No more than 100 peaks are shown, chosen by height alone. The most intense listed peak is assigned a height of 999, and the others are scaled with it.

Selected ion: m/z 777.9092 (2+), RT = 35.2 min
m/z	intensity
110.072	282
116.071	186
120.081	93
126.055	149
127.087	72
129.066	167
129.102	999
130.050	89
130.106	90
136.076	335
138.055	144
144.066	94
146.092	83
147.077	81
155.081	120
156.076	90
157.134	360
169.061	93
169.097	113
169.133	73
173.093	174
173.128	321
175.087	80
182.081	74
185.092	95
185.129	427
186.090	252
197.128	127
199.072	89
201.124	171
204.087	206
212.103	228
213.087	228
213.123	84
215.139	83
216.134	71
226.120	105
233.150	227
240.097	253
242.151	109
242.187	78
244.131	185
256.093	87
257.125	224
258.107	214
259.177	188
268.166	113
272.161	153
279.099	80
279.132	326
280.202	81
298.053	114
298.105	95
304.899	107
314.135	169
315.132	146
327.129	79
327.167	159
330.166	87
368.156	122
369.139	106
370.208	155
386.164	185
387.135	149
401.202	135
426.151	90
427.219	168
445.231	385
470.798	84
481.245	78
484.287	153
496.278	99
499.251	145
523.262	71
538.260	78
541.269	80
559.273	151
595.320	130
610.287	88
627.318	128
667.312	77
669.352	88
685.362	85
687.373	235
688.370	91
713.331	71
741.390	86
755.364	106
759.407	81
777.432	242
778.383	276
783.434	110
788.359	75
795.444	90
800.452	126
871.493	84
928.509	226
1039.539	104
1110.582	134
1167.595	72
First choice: IAGQEQGALKNPDTL (confidence 0.99)
PTMs: none | Error: -0.7 ppm | Matched intensity: 32% | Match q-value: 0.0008 | Protein: Uncharacterized protein (HERILL_LOCUS130, A0A7R8U9P2) | Protein positions: 46-60
Fragment assignments: 157.13 a2; 185.13 b2; 215.14 y2-H2O; 233.15 y2; 242.15 b3; 257.13 internal AGQ; 314.14 internal PDT; 315.13 internal GQE; 327.13 internal NPD; 330.17 y3-H2O; 370.21 b4; 427.22 y4-H2O; 445.23 y4; 481.25 b5-H2O; 499.25 b5; 541.27 y5-H2O; 559.27 y5; 595.32 b12-H2O^2+; 610.29 b6-NH3; 627.32 b6; 667.31 b7-NH3; 669.35 y6-H2O; 687.37 y6; 755.36 b8; 783.43 y7-NH3; 800.45 y7; 871.49 y8; 928.51 y9; 1039.54 y10-NH3; 1110.58 b11; 1167.60 y11-H2O

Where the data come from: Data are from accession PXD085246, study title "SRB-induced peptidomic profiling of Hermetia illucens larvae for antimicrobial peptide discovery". Sample: Hermetia illucens. Whole larvae collected 24 h after injection were ground in liquid nitrogen and lysed in 8 M urea with protease inhibitor, sonicated and centrifuged; peptides were collected by ultrafiltration and analysed by EASY-nLC 1200 nanoLC-MS/MS on a Q Exactive HF-X. The sample: material: whole larvae; time: fifth-instar larvae, 24 h after challenge; treatment: untreated control; extract: 8 M urea lysate, ultrafiltration filtrate (peptides). These peptides were analyzed without prior protease digestion. Spectra were acquired by HCD fragmentation; the instrument was Q Exactive HF-X.